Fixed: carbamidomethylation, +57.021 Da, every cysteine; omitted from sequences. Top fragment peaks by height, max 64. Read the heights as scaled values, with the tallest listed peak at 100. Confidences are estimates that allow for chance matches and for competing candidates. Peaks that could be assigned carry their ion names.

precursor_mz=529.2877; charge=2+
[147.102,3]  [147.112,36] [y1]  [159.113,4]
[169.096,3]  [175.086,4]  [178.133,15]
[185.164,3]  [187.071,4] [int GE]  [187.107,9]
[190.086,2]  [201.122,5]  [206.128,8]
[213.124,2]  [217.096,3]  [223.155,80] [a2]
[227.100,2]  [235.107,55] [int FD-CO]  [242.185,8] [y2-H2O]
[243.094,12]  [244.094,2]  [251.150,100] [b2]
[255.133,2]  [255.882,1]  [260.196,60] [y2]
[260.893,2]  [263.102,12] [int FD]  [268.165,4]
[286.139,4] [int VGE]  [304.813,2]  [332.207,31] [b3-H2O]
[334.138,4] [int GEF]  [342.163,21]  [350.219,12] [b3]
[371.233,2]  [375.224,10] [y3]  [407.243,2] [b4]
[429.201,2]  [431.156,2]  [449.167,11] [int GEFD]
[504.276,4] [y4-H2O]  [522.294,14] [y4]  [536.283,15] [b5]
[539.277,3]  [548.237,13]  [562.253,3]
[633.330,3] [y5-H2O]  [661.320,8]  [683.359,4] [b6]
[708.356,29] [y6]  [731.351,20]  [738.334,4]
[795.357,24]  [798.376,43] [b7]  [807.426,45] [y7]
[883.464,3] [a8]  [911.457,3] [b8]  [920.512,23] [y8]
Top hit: HLVGEFDLK
Confidence in the match: almost certain
Chemical formula: C49H76N12O14; Calculated monoisotopic mass: 1056.5604 Da; Precursor error: +0.4 ppm; Share of listed intensity explained: 77%; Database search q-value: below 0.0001; From protein: UDP-N-acetylmuramate--L-alanine ligase (murC, P61676); Position in protein: 265-273; Precursor neutral mass: 1056.561 Da

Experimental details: Experimental condition: organism: Bdellovibrio bacteriovorus; material: cells; extract: whole cell extract; method: Q Exactive, HCD, 120 min gradient. Digestion of the proteins employed trypsin. Fragmentation | HCD.